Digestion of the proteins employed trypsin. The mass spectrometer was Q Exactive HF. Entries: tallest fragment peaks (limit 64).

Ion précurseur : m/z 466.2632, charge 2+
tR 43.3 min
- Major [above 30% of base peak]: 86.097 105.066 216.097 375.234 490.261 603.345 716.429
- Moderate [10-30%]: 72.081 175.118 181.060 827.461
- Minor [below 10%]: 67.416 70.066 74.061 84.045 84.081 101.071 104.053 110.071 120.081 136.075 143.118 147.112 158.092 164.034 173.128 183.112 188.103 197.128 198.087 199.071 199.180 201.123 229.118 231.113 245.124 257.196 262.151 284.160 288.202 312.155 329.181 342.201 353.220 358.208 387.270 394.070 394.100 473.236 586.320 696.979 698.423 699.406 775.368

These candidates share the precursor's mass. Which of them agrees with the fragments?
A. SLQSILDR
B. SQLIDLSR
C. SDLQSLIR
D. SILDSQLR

B fits best. Match counts for b and y ions: 4 for A, 8 for B, 2 for C and 3 for D.

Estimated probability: 99%
Fragment assignments: y1 +R = 175.118; y2 +S = 262.151; y3 +L = 375.234; y4 +D = 490.261; y5 +I = 603.345; y6 +L = 716.429; b2 +SQ = 216.097; b3 +L = 329.181; y1-NH3 = 158.092; y2-NH3 = 245.124; y3-NH3 = 358.208; y4-NH3 = 473.236; y5-NH3 = 586.320; y6-H2O = 698.423; y6-NH3 = 699.406; y7-NH3 = 827.461; b2-H2O = 198.087; b2-NH3 = 199.071; b3-NH3 = 312.155; a2 = 188.103; internal LS-CO = 173.128; internal LS-H2O = 183.112; internal LS = 201.123; internal ID = 229.118; internal LID = 342.201; immonium Q-NH3 = 84.045; immonium L/I = 86.097; immonium Q = 101.071